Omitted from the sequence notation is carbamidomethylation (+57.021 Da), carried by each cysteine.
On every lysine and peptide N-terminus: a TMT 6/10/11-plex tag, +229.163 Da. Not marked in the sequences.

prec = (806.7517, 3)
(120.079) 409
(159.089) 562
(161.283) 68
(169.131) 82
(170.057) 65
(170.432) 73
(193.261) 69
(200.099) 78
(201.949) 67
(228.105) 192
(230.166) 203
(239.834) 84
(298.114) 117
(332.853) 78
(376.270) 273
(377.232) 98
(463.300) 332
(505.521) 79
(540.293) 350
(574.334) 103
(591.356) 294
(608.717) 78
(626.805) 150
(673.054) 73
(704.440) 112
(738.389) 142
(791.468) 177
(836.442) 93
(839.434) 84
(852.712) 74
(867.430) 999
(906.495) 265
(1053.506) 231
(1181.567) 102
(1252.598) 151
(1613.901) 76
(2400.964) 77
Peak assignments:
376.27	y1 +K
463.30	y2 +S
591.36	y3 +Q
704.44	y4 +L
791.47	y5 +S
906.50	y6 +D
377.23	b1 +F
540.29	b2 +Y
738.39	b4 +PT
867.43	b5 +E
1053.51	b6 +W
1181.57	b7 +Q
1252.60	b8 +A
574.33	y3-NH3
839.43	a5
200.10	internal QA
120.08	F immonium
159.09	W immonium
230.17	cleaved tag
ID: FYPTEWQAFIDSLQSK
Confidence: confident
Other possibilities: none
Modifications: only the fixed ones
Formula: C109[13C]8H170N22[15N]2O31
Monoisotopic mass: 2417.2673 Da
Mass error: -14.1 ppm
Bond coverage: 13 of 15
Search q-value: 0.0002
Taxon: Mus musculus
Precursor neutral mass: 2417.233 Da
Order not fixed by the main ion series: P3-T4, F9-I10

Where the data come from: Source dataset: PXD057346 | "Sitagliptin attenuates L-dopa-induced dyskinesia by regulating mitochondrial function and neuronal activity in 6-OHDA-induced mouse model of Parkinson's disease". Organism of origin: Mus musculus. Sample details: run type: fraction series; material: striatum; mixed conditions: vehicle + L-dopa and sitagliptin + L-dopa; fraction: fraction 03. Proteins were proteolysed with trypsin. The spectra come from Orbitrap Exploris 240, and fragmentation was by HCD.